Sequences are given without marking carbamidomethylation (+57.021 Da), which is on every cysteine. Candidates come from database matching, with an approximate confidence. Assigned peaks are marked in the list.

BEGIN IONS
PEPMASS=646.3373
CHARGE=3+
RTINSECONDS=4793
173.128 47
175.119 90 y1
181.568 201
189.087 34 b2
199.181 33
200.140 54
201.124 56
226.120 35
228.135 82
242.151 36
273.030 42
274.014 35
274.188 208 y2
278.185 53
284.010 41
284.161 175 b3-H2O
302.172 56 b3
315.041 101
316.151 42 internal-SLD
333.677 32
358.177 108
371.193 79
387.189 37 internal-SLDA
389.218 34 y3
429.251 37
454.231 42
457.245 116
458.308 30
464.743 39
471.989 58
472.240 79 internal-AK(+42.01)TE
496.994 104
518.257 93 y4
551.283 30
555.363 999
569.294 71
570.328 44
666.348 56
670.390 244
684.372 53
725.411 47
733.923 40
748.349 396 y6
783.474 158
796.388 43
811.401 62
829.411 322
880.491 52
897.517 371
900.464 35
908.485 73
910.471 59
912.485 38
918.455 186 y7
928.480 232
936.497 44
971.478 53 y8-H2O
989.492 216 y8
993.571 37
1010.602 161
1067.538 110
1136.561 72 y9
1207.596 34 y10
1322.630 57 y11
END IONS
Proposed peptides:
#1 STLLSLDAFAK(+42.01)TEEDVR (0.99)
Mods: acetylation on K11
Molecular formula: C84H137N21O31
Calculated mass: 1935.9789 Da
Error: +5.7 ppm
Explained intensity: 28%
Bonds covered: 12 of 16
Residues whose order the peaks leave open: S1-T2, L4-L6, T12-E13

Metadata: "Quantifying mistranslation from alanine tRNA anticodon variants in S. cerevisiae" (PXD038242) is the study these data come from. Derived from Saccharomyces cerevisiae. The study measures how much alanine is wrongly incorporated into yeast proteins when cells express one of 57 alanine tRNAs with altered anticodons. Each strain carries a single-copy plasmid with one tRNA variant under doxycycline induction, and the proteome is analysed by LC-MS/MS to detect substitutions of the codon-specified amino acid by alanine. Recorded for this sample: material: cells; medium: medium lacking leucine and uracil. Cleavage enzyme: trypsin. Acquisition details: instrument Orbitrap Eclipse, fragmentation HCD.